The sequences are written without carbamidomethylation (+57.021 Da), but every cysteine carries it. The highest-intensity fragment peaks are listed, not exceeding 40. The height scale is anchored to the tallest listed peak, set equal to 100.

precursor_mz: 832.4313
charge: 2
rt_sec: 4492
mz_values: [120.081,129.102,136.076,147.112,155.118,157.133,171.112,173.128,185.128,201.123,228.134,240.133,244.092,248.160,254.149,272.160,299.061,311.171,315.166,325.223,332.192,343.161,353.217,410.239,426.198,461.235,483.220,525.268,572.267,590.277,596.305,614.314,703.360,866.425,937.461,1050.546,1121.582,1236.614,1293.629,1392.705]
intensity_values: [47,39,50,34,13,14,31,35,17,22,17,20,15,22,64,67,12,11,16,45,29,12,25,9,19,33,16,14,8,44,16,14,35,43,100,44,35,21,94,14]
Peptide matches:
1) IGTVGDAIAYIEENAK (0.99)
Mods: none; Elemental formula: C73H118N18O26; Error: +0.9 ppm; Matched intensity: 79%; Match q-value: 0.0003
Annotated peaks:
y_1-18 129.102
imm Y 136.076
y_1 147.112
int(AI-28) 157.133
b_2 171.112
int(AI) 185.128
y_2-17 201.123
int(EN) 244.092
b_3-18 254.149
b_3 272.160
y_3-17 315.166
y_3 332.192
int(VGDA) 343.161
b_4-18 353.217
b_5-18 410.239
y_4 461.235
b_6-18 525.268
y_5-18 572.267
y_5 590.277
b_7-18 596.305
b_7 614.314
y_6 703.360
y_7 866.425
y_8 937.461
y_9 1050.546
y_10 1121.582
y_11 1236.614
y_12 1293.629
y_13 1392.705

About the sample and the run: The digestion used trypsin. The spectra were recorded on Q Exactive HF.